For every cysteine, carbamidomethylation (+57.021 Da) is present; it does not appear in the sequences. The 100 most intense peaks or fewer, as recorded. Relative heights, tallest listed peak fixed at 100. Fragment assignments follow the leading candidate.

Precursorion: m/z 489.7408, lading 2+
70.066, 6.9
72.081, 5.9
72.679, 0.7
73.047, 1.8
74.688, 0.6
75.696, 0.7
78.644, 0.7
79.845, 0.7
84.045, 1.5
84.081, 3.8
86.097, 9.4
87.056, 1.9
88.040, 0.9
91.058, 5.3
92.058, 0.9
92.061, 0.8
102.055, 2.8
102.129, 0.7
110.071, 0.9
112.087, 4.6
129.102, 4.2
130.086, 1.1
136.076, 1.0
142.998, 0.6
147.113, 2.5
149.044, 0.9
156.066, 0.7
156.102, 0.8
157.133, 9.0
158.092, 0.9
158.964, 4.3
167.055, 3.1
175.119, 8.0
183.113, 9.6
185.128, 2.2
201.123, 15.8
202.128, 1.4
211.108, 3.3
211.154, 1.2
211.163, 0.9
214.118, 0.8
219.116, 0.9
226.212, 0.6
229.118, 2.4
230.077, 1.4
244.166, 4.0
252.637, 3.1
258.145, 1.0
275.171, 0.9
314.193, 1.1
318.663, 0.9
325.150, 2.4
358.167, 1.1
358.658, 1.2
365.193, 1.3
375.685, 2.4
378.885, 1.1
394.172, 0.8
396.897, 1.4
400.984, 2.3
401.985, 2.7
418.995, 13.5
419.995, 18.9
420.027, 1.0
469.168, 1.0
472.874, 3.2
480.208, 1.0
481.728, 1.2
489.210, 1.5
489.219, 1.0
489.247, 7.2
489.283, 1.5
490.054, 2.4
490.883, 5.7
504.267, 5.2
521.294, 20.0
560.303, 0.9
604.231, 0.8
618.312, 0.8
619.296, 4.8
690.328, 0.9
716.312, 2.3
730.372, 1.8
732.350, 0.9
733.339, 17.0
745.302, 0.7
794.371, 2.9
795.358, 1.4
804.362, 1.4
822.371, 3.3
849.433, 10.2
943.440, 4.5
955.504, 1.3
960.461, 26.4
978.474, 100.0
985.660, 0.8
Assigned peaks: 175.119 is y1; 521.294 is y3; 318.663 is y4++; 375.685 is y5++; 849.433 is y6; 229.118 is b2; 804.362 is b6; 158.092 is y1-NH3; 314.193 is y2-NH3; 504.267 is y3-NH3; 618.312 is y4-H2O; 619.296 is y4-NH3; 732.350 is y5-H2O; 733.339 is y5-NH3; 211.108 is b2-H2O; 325.150 is b3-H2O; 394.172 is b6-NH3++; 102.055 is a1; 201.123 is a2; 978.474 is precursor; 72.081 is immonium V; 84.045 is immonium E-H2O; 87.056 is immonium N; 88.040 is immonium D; 112.087 is immonium R-NH3; 202.128 is a2 isotope
Candidate: EVNDW[+3.9949]RR, fairly high
Mods: oxidation to kynurenine on W5
Chemical formula: C40H63N15O14
Error: -0.9 ppm
Bond coverage: 5 of 6
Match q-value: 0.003
Protein: Putative membrane protein (NCAV_0243, A0A2K5AP76)
Position in protein: 90-96
Order not shown by the fragments: W5-R6

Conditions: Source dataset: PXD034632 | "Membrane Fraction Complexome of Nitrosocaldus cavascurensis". This one is from Candidatus Nitrosocaldus cavascurensis. Digested with trypsin. Recorded on Q Exactive HF. Fragment peaks have been charge-reduced to 1+ wherever their charge could be determined.